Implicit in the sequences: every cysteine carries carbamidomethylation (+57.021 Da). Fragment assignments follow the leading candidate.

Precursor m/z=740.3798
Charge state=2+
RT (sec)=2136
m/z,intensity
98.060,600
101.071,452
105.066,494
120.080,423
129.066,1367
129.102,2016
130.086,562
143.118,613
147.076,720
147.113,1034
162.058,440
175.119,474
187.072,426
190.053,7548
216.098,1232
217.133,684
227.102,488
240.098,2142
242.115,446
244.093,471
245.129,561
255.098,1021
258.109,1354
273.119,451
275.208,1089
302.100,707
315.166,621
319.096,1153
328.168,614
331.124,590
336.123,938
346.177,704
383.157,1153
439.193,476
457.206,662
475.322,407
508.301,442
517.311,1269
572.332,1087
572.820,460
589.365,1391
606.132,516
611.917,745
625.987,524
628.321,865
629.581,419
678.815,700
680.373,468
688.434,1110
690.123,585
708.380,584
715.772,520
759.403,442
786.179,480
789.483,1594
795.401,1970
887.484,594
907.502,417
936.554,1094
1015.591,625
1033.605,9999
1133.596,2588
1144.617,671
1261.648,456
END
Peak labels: 147.113 y1, 275.208 y2, 475.322 y4, 589.365 y5, 688.434 y6, 789.483 y7, 936.554 y8, 1033.605 y9, 517.311 y9++, 190.053 b1, 319.096 b2, 129.102 y1-H2O, 130.086 y1-NH3, 1015.591 y9-H2O, 508.301 y9-H2O++, 572.820 y10-NH3++, 255.098 b2-CH4SO, 383.157 b3-CH4SO, 162.058 a1, 708.380 prec-CH4SO++, 217.133 int. PF-CO, 240.098 int. EQ-H2O, 245.129 int. PF, 258.109 int. EQ, 315.166 int. TVN, 328.168 int. PFT-H2O, 346.177 int. PFT, 101.071 immonium Q, 120.080 immonium F
Rank 1: [Acetyl]-M[Oxidation]EQPFTVNSLKK
Match confidence: 0.99
Mods: acetylation on the N-terminus and oxidation on M1; Error: +0.8 ppm; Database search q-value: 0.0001; Protein: AMSH-like protease (Stambpl1, Q76N33); Residues: 1-12; Protein's organism: Mus musculus; Precursor neutral mass: 1478.745 Da; Residues whose order the peaks leave open: S9-L10

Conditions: Derived from Mus musculus. Recorded for this sample: material: keratinocytes; genotype: Cre-inducible TurboID-MAP3K1 transgenic. Digestion was done with trypsin. Precursors were fragmented using HCD; instrument: Orbitrap Eclipse.